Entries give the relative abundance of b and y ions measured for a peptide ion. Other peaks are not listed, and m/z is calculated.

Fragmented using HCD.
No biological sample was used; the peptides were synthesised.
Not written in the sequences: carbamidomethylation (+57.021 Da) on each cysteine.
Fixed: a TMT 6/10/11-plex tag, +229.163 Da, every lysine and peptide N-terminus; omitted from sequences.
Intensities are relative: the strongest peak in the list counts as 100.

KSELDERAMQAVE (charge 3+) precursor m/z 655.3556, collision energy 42
148.060	46	y1
247.129	13	y2
294.218	15	b1²⁺
337.734	9	b2²⁺
402.255	38	b3²⁺
458.797	17	b4²⁺
516.310	100	b5²⁺
580.832	28	b6²⁺
587.428	15	b1
658.882	9	b7²⁺
694.401	3	b8²⁺
759.921	15	b9²⁺
803.503	5	b3
804.403	14	y7
823.950	22	b10²⁺
859.469	5	b11²⁺
933.446	39	y8
1031.614	16	b5
1048.473	3	y9
1160.656	4	b6
1161.557	4	y10
1377.631	4	y12

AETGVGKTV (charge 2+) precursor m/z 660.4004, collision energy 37
301.207	71	b1
430.250	89	b2
531.298	49	b3
551.337	92	b7²⁺
576.392	30	y3
588.319	58	b4
601.861	100	b8²⁺
633.413	95	y4
687.387	73	b5
744.409	22	b6
789.503	75	y6
890.551	60	y7
1019.593	65	y8

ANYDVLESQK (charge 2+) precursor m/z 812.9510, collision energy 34
301.207	38	b1
376.276	40	y1
415.250	29	b2
504.334	17	y2
578.314	14	b3
591.366	56	y3
693.341	100	b4
720.409	32	y4
792.409	39	b5
833.493	30	y5
905.493	28	b6
932.561	40	y6
1034.536	27	b7
1047.588	14	y7
1121.568	8	b8
1210.652	9	y8
1249.626	8	b9
1324.695	15	y9